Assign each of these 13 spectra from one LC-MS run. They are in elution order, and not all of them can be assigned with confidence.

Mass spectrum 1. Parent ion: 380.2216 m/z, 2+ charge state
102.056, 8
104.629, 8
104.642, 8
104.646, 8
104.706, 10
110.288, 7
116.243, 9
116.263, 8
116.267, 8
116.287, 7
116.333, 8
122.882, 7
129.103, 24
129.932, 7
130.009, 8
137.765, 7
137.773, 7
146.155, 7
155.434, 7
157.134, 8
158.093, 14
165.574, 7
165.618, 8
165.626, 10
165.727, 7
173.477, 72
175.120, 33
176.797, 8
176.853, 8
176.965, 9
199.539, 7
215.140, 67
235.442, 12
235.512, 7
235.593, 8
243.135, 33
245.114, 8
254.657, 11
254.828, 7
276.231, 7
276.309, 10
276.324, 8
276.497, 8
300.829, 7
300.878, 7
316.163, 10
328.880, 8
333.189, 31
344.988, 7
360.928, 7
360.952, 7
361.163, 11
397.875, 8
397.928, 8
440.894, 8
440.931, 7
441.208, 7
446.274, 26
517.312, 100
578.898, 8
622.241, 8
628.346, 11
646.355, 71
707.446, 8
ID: LEALSAR, 90%
Labelled peaks:
- Imm-E, 102.056
- y1-NH3, 158.093
- y1, 175.120
- a2, 215.140
- b2, 243.135
- y3-NH3, 316.163
- y3, 333.189
- y4, 446.274
- y5, 517.312
- y6-H2O, 628.346
- y6, 646.355

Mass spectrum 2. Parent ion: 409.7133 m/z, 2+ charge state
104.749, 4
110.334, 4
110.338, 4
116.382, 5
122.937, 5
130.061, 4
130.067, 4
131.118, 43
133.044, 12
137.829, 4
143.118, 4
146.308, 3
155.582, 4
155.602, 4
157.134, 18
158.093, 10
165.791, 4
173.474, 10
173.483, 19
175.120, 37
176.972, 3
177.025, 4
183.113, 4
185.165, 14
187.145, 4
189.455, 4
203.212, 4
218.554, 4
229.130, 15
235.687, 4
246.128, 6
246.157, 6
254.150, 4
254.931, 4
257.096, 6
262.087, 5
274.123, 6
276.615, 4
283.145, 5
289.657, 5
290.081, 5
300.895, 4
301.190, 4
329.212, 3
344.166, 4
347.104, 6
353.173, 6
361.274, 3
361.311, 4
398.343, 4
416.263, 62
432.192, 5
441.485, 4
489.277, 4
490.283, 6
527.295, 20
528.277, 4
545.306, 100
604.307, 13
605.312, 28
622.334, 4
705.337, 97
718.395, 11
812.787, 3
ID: LC[Carbamidomethyl]EGLAR, 85%; alternatively something unlisted, 15%
Labelled peaks:
- Imm-C(cam), 133.044
- y1-NH3, 158.093
- y1, 175.120
- y2-NH3, 229.130
- a2, 246.128
- y2, 246.157
- internal-C[Carbamidomethyl]E-CO, 262.087
- b2, 274.123
- internal-C[Carbamidomethyl]E, 290.081
- y6-H2O++, 344.166
- internal-C[Carbamidomethyl]EG, 347.104
- y6++, 353.173
- y4, 416.263
- y5-H2O, 527.295
- y5-NH3, 528.277
- y5, 545.306
- y6, 705.337

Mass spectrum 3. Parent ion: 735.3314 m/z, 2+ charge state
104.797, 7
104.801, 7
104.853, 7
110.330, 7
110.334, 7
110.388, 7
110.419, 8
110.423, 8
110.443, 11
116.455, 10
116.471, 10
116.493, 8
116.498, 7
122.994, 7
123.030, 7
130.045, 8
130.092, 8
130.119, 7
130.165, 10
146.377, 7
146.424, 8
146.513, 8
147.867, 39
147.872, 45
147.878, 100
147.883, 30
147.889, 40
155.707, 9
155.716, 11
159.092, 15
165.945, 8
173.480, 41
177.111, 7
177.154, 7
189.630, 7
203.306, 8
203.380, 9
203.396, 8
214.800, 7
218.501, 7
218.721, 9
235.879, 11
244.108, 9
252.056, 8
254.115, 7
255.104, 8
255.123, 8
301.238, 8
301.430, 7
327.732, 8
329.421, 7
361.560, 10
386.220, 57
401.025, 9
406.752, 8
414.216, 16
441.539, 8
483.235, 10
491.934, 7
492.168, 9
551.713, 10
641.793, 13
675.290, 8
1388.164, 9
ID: unknown

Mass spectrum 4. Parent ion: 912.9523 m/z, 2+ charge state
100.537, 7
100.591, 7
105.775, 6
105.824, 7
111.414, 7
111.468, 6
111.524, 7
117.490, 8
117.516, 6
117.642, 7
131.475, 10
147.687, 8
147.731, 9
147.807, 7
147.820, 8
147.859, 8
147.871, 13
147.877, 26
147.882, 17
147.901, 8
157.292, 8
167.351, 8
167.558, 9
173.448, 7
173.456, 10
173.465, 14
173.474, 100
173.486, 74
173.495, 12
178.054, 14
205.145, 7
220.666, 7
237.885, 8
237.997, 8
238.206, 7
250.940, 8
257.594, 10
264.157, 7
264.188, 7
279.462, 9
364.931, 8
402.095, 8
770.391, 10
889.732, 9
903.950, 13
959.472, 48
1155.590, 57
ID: QASPTANPVPDEQELTK, 60%; alternatively something unlisted, 40%
Labelled peaks:
- p-H2O++, 903.950
- y8, 959.472
- y10, 1155.590

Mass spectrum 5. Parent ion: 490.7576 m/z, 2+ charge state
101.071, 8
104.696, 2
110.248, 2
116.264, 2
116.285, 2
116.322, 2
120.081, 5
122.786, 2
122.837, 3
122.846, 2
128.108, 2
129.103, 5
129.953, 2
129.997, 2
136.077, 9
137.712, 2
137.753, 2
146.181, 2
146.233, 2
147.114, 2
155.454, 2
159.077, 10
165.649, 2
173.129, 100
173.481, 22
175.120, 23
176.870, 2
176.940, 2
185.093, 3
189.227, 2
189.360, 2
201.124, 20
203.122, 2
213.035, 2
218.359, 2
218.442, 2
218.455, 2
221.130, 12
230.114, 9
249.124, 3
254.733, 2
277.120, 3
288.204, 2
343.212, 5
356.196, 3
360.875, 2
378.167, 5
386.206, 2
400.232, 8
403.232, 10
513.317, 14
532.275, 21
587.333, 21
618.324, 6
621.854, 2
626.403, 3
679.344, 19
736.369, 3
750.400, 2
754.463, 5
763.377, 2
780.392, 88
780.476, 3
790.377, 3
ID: TVTFELDR, 80%; alternatively something unlisted, 20%
Labelled peaks:
- Imm-F, 120.081
- a2, 173.129
- y1, 175.120
- b2, 201.124
- internal-TF-CO, 221.130
- internal-TF, 249.124
- internal-FE, 277.120
- internal-TFE, 378.167
- y3-NH3, 386.206
- y3, 403.232
- y4, 532.275
- y5, 679.344
- y6, 780.392
Likely also present: LNQILGAPR (2+, m/z 491.30): y3 343.212, b3 356.196, y4 400.232, y5 513.317, y6 626.403, y7 754.463

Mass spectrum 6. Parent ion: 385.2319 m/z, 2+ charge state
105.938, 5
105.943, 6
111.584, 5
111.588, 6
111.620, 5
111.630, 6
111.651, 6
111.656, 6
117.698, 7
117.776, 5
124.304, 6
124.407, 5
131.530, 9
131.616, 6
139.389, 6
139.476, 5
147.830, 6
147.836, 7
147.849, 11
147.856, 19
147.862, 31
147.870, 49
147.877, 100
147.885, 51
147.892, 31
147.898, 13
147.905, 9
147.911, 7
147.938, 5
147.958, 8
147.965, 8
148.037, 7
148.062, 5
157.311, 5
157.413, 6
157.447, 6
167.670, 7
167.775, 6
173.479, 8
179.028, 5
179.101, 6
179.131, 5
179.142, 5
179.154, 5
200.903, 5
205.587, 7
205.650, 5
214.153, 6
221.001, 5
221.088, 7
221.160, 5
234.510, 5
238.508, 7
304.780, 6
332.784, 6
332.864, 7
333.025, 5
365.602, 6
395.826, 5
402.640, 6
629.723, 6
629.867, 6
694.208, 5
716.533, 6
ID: unknown

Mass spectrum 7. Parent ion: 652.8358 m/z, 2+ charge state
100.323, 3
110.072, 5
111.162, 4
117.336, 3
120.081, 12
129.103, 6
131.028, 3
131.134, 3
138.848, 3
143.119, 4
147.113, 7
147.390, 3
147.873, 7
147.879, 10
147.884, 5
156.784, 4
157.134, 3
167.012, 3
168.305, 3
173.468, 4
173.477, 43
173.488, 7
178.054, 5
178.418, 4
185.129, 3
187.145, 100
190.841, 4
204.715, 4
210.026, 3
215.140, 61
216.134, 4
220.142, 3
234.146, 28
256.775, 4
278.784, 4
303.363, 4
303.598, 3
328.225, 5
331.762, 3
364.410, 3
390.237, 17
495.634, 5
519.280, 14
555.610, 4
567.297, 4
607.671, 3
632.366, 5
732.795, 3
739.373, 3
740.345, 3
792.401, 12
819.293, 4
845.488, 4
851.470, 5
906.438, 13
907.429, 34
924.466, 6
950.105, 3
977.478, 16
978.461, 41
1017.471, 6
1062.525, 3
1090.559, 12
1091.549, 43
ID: unassigned
Several fragments fit a peptide of similar m/z: TLLANC[Carbamidomethyl]IEGVSK (2+, m/z 652.85): y1 147.113, b2 215.140, y2 234.146, b3 328.225, y4 390.237, y5 519.280, y8 906.438, y9 977.478, y10 1090.559

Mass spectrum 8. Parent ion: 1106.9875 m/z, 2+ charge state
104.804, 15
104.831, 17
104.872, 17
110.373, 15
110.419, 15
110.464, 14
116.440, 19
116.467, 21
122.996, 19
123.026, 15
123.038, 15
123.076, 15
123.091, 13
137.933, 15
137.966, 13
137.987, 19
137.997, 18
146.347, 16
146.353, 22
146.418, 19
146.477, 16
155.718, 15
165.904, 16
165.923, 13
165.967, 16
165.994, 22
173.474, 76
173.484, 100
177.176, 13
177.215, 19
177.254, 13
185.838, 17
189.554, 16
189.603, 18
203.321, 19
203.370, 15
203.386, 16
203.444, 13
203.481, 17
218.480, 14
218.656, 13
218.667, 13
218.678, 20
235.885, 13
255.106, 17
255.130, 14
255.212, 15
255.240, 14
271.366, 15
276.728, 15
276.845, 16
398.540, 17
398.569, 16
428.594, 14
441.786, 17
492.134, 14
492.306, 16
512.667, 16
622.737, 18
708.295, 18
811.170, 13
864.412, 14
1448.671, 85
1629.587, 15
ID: VSNDGEYPVLC[Carbamidomethyl]DTSPC[Carbamidomethyl]LMR, 60%; alternatively something unlisted, 40%
Labelled peaks:
- y7, 864.412
- y12, 1448.671

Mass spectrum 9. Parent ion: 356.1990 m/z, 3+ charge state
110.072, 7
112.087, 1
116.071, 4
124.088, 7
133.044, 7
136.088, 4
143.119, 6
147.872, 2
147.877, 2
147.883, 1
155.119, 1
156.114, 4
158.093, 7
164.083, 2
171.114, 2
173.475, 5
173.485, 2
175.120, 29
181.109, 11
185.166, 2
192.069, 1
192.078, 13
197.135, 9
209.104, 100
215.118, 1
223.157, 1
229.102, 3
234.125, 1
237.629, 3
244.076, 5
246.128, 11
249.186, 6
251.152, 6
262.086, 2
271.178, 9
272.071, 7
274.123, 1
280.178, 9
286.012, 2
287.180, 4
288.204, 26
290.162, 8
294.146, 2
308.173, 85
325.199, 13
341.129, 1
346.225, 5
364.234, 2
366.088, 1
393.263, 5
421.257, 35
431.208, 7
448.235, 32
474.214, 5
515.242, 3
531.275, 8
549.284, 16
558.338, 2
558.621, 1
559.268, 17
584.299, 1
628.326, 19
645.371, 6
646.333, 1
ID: none found

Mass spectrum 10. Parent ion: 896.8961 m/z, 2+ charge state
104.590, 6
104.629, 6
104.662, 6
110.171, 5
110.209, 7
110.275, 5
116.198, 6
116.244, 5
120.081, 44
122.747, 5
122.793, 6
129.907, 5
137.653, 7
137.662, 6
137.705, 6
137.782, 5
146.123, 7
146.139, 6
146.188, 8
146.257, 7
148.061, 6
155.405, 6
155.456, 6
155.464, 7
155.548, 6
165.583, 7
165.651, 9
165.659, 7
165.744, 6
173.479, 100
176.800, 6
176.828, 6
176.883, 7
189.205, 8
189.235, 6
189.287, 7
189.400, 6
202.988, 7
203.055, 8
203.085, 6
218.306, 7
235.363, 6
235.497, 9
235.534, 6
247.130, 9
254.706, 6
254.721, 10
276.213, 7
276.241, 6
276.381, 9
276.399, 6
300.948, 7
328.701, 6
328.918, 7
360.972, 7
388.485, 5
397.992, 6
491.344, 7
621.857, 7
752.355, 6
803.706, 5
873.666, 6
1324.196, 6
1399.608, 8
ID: LGLGGDGEAGGVDDADFVE, 60%; alternatively something unlisted, 40%
Labelled peaks:
- Imm-F, 120.081
- y1, 148.061
- y2, 247.130
- b9-H2O, 752.355
- b16, 1399.608

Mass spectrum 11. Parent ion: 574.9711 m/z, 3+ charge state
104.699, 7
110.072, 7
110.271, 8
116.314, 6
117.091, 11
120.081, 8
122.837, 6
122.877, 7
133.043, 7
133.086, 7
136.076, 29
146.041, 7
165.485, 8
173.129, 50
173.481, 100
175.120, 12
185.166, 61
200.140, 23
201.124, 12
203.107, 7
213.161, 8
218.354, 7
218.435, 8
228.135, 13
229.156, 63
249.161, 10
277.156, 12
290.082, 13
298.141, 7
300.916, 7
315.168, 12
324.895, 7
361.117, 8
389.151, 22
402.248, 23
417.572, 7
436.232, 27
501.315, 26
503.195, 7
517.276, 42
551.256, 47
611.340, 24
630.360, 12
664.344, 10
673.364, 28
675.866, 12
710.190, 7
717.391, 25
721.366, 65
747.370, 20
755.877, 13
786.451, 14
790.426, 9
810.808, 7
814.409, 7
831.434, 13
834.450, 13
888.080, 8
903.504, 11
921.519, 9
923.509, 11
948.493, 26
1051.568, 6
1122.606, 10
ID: KLC[Carbamidomethyl]YSEGVLRDQVR, 50%; alternatively something unlisted, 50%
Labelled peaks:
- Imm-C(cam), 133.043
- Imm-Y, 136.076
- y1, 175.120
- y3, 402.248
- y4, 517.276
- y6, 786.451

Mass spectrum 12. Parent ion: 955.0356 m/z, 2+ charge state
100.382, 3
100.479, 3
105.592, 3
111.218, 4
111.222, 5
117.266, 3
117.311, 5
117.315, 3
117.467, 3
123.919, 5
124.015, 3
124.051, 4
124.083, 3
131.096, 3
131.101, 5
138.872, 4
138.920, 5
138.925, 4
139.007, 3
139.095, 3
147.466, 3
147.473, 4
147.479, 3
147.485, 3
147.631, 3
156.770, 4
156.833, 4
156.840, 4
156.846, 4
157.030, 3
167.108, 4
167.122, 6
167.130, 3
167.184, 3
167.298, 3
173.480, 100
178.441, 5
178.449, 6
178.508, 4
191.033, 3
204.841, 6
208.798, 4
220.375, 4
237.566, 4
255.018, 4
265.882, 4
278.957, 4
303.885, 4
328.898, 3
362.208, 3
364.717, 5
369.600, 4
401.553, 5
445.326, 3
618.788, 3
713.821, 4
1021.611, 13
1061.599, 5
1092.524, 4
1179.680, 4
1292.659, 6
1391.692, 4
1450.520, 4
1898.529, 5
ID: LESISSLASPPPTLEVIR, 60%; alternatively something unlisted, 40%
Labelled peaks:
- y9, 1021.611
- y11, 1179.680

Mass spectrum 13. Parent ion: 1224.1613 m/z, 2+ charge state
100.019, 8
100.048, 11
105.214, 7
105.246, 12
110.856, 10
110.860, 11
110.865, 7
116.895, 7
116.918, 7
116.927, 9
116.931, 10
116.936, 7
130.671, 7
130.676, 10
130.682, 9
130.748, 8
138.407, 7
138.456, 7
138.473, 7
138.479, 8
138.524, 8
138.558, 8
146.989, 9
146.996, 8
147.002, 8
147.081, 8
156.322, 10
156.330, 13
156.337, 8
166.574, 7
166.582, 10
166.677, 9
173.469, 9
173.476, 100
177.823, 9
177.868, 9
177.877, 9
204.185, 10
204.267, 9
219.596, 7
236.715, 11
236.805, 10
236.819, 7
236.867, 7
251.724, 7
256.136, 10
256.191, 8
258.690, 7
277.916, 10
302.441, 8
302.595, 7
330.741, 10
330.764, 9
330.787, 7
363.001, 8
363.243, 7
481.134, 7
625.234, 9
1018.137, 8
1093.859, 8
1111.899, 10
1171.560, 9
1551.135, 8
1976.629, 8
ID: no confident match

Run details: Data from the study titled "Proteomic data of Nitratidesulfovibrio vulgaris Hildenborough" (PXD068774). Species: Nitratidesulfovibrio vulgaris str. Hildenborough. Experimental condition: strain: Hildenborough DSM 644; material: whole cell pellet; treatment: no sulfamethoxazole; dose: 0 µM; medium: hydrogen, acetate, sulfate; time: day 31, late stationary phase; extract: tryptic digest of crude extract. The proteins were cleaved with trypsin. Recorded with HCD fragmentation (instrument: Orbitrap Fusion).